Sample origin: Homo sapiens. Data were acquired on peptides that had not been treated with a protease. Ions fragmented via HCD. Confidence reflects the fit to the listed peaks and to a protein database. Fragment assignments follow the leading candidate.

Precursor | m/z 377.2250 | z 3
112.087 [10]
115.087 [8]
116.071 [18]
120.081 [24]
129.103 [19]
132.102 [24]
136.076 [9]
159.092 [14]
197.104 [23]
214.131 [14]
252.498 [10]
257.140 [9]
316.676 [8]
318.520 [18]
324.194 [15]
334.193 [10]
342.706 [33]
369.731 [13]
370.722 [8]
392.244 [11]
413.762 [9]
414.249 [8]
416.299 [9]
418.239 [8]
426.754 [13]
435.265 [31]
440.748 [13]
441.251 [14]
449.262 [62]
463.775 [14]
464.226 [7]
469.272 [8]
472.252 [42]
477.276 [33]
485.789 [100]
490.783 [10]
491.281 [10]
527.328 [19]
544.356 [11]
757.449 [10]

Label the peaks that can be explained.
ion	m/z
y1 +L	132.10
b2 +GR	214.13
b5(2+) +WKR	342.71
b6(2+) +V	392.24
b7(2+) +N	449.26
b2-17	197.10
b5-17(2+)	334.19
b7-17(2+)	440.75
b8-18(2+)	490.78
R-17 immonium	112.09
W immonium	159.09
b7-17(2+) M+1	441.25
b8-18(2+) M+1	491.28

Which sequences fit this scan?
GRWKRVNTL (confident)

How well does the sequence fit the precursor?
Calculated m/z 377.2245 implies an error of +1.4 ppm.